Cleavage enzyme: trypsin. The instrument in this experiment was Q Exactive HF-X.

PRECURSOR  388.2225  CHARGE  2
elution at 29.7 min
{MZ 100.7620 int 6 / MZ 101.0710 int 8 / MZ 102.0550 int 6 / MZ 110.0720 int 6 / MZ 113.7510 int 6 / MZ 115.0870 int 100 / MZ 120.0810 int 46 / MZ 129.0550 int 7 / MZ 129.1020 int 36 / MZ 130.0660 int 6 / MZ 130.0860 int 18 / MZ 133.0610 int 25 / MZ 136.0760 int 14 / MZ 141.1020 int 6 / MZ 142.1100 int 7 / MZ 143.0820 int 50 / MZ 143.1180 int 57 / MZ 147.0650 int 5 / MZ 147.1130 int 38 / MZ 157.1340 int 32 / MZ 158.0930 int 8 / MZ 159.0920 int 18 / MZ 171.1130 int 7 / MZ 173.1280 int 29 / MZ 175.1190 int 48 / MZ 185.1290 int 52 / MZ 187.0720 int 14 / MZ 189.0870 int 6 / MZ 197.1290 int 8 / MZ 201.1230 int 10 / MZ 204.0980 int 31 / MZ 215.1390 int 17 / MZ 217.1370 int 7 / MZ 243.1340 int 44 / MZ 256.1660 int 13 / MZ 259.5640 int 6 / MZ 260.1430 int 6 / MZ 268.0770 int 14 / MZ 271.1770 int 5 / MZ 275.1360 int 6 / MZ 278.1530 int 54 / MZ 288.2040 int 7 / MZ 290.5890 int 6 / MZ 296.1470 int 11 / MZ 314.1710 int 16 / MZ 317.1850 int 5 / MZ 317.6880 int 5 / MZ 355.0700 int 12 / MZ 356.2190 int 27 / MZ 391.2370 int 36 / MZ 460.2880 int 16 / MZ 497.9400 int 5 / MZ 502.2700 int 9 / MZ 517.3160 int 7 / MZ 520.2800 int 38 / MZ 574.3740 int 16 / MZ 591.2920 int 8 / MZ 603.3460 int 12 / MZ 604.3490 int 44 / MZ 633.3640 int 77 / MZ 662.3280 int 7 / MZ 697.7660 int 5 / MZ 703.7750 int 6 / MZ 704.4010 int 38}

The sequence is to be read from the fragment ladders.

Charge 2+ and m/z 388.2225 put the neutral mass of the precursor at 774.430 Da.

y ions, from the C-terminus, starting at water plus a proton (19.018):
y1 147.1130: +128.0952 = K
y2 278.1530: +131.0400 = M
y3 391.2370: +113.0840 = L/I
y4 520.2800: +129.0430 = E
y5 633.3640: +113.0840 = L/I
y6 704.4010: +71.0370 = A
Subtract the last y ion from the whole peptide (MH+): 71.04 = A

b ions in order from the N-terminus, measured from a proton (1.007):
b2 143.0820: +142.0747 = a mass that would fit A + A
b3 256.1660: +113.0840 = L/I

Result: AALEIMK, 774.431 Da (calculated). The steps do not tell L from I, so the letters chosen there are not shown by the ladders.

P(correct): 0.95
Fragment ions:
ion	m/z
a2	115.09
y5	633.36
y2	278.15
b2	143.08
y6	704.40
y1	147.11
y4	520.28
y1-H2O	129.10
y3	391.24
LEI internal	356.22
y1-NH3	130.09
ALE internal	314.17
b3	256.17
y4-H2O	502.27
imm E	102.06
y2-H2O	260.14
y5++	317.19